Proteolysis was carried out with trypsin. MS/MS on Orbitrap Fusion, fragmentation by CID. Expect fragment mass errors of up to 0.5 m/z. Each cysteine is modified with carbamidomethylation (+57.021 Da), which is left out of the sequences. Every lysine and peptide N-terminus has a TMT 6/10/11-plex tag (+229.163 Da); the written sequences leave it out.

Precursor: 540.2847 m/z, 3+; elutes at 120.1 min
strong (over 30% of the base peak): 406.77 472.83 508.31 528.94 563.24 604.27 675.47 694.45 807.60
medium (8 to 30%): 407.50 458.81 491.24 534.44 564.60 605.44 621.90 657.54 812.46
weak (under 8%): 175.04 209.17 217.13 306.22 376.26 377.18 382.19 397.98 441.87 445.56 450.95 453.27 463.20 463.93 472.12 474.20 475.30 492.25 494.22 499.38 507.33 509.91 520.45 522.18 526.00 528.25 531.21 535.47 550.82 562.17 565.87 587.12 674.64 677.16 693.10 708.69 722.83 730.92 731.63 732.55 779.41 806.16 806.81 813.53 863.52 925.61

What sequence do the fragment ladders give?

The uncharged mass of the precursor at m/z 540.2847 (3+) is 1617.832 Da.

y series | from C-terminus | start H2O + H+ (19.018):
y1 175.04: +156.02 = R
y2 306.22: +131.18 = M
y3 377.18: +70.96 = A
y4 491.24: +114.06 = N
y5 604.27: +113.03 = L/I
y6 675.47: +71.20 = A
y7 812.46: +136.99 = H
The last y ion falls 806.38 short of MH+, which corresponds to an unresolved gap

Reading the b ions from the N-terminus, with a proton (1.007) as the start:
b? 563.24: +562.23 = a mass that would fit F + W, or M(+15.99) + W, after taking off the terminal +229.16
b? 694.45: +131.21 = M
b? 807.60: +113.15 = L/I

Reading, N- to C-terminus: <562.23>MLHALNAMR (unresolved stretches are given as masses). I and L are not distinguished.

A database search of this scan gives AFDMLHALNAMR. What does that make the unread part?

[TMT6plex]-AFD accounts for the 562.23 gap (calc. 562.295).
The whole peptide comes to 1617.832 Da, against 1617.832 measured.

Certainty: 99%
Peak identities: y1+ +R 175.04, y2+ +M 306.22, y3+ +A 377.18, y4+ +N 491.24, y5+ +L 604.27, y6+ +A 675.47, y7+ +H 812.46, y7++ 406.77, y8++ +L 463.20, y9++ +M 528.94, b3+ +AFD 563.24, b4+ +M 694.45, b5+ +L 807.60, b6++ +H 472.83, b7++ +A 508.31, b8++ +L 564.60, b9++ +N 621.90, b10++ +A 657.54, b11++ +M 722.83, y4-NH3+ 474.20, p-H2O+++ 534.44, y4+ M+1 492.25, y5+ M+1 605.44, y7+ M+1 813.53